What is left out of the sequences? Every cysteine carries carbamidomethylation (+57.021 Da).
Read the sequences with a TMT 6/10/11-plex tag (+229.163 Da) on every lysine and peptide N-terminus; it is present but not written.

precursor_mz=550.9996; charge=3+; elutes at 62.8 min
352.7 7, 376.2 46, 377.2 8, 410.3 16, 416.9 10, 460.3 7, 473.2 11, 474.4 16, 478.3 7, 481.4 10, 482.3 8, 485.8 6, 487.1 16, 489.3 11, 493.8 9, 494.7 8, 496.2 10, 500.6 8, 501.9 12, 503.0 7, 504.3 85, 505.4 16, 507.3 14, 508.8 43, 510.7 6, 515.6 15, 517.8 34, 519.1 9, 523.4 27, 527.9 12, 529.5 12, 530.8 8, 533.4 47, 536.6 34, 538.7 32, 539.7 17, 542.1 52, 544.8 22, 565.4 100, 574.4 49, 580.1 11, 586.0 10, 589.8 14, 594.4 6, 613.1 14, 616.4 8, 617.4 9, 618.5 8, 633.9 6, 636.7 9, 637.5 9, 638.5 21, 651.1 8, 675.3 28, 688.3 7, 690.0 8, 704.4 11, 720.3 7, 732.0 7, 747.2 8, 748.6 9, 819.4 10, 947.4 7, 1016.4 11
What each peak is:
376.2	y1+ +K
504.3	y2+ +Q
617.4	y3+ +L
704.4	y4+ +S
352.7	y4++
416.9	y5++ +Q
720.3	b4+
819.4	b5+ +V
947.4	b6+ +Q
474.4	b6++
517.8	b7++ +S
574.4	b8++ +L
638.5	b9++ +Q
508.8	b7-H2O++
565.4	b8-H2O++
410.3	b5++ or b2-H2O+
377.2	y1+ isotope
505.4	y2+ isotope
Call: VVEYVQSLQK 99%
Theoretical neutral mass: 1649.9758 Da
Backbone bonds with an ion: 6 of 9

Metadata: organism=Sus scrofa domesticus. Experimental condition: material: lung tissue; tmt mix: control and hydrogen sulfide inhalation lung samples; fraction: fraction 4. Protease used: trypsin. Peptides were fragmented with CID and the spectra were recorded on Orbitrap Fusion Lumos. Fragment m/z values are accurate only to about 0.5.